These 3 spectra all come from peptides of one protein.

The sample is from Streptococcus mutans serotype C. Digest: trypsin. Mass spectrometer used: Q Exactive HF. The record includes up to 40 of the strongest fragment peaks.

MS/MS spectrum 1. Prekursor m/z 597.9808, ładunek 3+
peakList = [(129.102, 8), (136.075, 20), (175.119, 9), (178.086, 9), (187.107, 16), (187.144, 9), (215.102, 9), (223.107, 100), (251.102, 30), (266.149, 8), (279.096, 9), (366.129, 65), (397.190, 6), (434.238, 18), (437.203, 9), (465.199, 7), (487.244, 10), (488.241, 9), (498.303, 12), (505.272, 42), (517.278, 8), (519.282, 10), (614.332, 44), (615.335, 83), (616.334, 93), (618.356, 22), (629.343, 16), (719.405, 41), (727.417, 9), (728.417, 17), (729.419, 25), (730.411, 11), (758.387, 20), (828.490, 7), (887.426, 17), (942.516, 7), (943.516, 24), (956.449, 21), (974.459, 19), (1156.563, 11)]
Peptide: RVLEMEESVTLATSAR (firm)
Peak assignments: y1 = 175.119, y4 = 434.238, y5-NH3 = 488.241, b4 = 498.303, y5 = 505.272, y6 = 618.356, b5 = 629.343, y7 = 719.405, b6 = 758.387, b7 = 887.426, b8-H2O = 956.449, b8 = 974.459, b10-H2O = 1156.563

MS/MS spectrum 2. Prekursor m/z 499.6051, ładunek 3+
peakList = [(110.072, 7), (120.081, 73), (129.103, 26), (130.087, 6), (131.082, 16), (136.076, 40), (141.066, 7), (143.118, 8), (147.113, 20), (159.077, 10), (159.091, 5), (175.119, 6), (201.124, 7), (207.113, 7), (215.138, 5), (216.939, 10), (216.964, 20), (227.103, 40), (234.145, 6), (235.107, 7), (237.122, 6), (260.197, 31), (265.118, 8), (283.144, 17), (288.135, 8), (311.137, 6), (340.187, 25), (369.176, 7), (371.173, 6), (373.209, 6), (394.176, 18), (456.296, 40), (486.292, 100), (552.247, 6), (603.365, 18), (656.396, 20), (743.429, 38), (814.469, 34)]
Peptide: ASFYTIASGLPELK (firm)
Peak assignments: imm. F = 120.081, y1-H2O = 129.103, y1-NH3 = 130.087, a2 = 131.082, imm. Y = 136.076, b2-H2O = 141.066, y1 = 147.113, b2 = 159.077, internal SF-CO = 207.113, internal TI = 215.138, internal PE = 227.103, internal SF = 235.107, internal YT-CO = 237.122, y2 = 260.197, internal YT = 265.118, internal FY-CO = 283.144, b3-H2O = 288.135, internal FY = 311.137, internal LPE = 340.187, internal TIAS = 373.209, y4 = 486.292, b5-H2O = 552.247, y6 = 656.396, y7 = 743.429, y8 = 814.469

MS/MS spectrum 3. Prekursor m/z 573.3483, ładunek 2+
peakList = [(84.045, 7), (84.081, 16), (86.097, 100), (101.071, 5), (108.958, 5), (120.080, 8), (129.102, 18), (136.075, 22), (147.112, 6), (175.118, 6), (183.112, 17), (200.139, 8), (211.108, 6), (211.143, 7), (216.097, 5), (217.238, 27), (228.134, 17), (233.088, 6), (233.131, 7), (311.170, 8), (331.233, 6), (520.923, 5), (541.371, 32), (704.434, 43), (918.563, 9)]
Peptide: LNTIYPLLAK (firm)
Peak assignments: imm. K-NH3 = 84.081, imm. L/I = 86.097, y1-H2O = 129.102, imm. Y = 136.075, y1 = 147.112, a2 = 200.139, b2-NH3 = 211.108, internal PL = 211.143, internal NT = 216.097, b2 = 228.134, b3-H2O = 311.170, y3 = 331.233, y5 = 541.371, y6 = 704.434, y8 = 918.563

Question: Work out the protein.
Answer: Asparagine--oxo-acid transaminase (aspB, Q8DTM1).

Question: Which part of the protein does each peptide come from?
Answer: RVLEMEESVTLATSAR (7-22), ASFYTIASGLPELK (62-75), LNTIYPLLAK (302-311).

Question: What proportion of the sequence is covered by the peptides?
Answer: The protein has 393 residues and they cover 40 of them (10%).